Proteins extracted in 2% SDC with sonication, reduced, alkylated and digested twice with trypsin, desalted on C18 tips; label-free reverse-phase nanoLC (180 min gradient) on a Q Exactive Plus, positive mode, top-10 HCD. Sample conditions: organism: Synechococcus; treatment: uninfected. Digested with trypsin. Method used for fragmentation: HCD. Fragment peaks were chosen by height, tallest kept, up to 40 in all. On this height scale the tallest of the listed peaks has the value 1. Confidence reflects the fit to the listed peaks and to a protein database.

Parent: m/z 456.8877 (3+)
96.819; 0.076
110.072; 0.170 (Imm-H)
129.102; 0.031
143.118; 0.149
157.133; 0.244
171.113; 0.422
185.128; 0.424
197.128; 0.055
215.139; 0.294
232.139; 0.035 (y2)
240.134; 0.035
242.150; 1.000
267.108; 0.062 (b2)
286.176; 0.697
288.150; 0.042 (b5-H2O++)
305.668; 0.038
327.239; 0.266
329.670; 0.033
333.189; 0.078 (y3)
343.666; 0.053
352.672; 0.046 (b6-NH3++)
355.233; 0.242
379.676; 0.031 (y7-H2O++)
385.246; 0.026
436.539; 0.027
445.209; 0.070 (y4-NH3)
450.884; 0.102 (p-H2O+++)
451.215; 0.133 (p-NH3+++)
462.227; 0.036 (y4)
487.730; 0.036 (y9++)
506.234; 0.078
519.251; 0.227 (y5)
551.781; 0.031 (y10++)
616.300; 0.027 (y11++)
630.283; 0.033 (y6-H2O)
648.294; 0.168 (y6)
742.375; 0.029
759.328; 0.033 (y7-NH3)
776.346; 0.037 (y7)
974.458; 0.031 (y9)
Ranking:
1. HEKPTQEGETGR [secure]
Monoisotopic mass: 1367.6430 Da
Mass error: -1.2 ppm
Matched intensity: 25%
Cleavages seen: 9 of 11
Precursor neutral mass: 1367.641 Da
Stretches of unproven order: P4-T5, G11-R12